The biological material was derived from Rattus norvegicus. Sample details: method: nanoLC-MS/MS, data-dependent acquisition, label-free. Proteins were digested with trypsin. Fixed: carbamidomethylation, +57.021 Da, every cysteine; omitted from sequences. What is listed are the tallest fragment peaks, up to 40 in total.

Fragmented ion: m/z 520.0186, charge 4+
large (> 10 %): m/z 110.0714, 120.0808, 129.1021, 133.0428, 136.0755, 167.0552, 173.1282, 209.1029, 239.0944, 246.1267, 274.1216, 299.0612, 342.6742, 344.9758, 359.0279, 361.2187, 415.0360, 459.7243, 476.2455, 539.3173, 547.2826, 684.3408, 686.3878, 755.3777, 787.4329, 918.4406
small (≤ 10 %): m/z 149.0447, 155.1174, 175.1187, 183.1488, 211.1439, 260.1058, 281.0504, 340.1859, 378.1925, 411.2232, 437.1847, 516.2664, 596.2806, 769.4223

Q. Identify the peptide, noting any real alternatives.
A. KPLEAFTVCLYAHADVSR
Certainty: 0.99

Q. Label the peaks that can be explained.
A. y1 (175.1187), y3 (361.2187), y4 (476.2455), y5 (547.2826), y6 (684.3408), y6++ (342.6742), y7 (755.3777), y7++ (378.1925), y8 (918.4406), y8++ (459.7243), y9++ (516.2664), y10++ (596.2806), b5 (539.3173), b6 (686.3878), b7 (787.4329), b7-H2O (769.4223), PL-CO internal (183.1488), AH internal (209.1029), PL internal (211.1439), CL-CO internal (246.1267), VC internal (260.1058), CL internal (274.1216), PLE internal (340.1859), PLEA internal (411.2232), CLY internal (437.1847), H immonium (110.0714), F immonium (120.0808), C(cam) immonium (133.0428), Y immonium (136.0755)

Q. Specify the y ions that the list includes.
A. y1, y3, y4, y5, y6, y7, y8, y9 and y10.

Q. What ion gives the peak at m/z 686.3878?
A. m/z 686.3878 is identified as b6, representing the first 6 residues (KPLEAF), charge 1+.

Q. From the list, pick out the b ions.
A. b5, b6 and b7.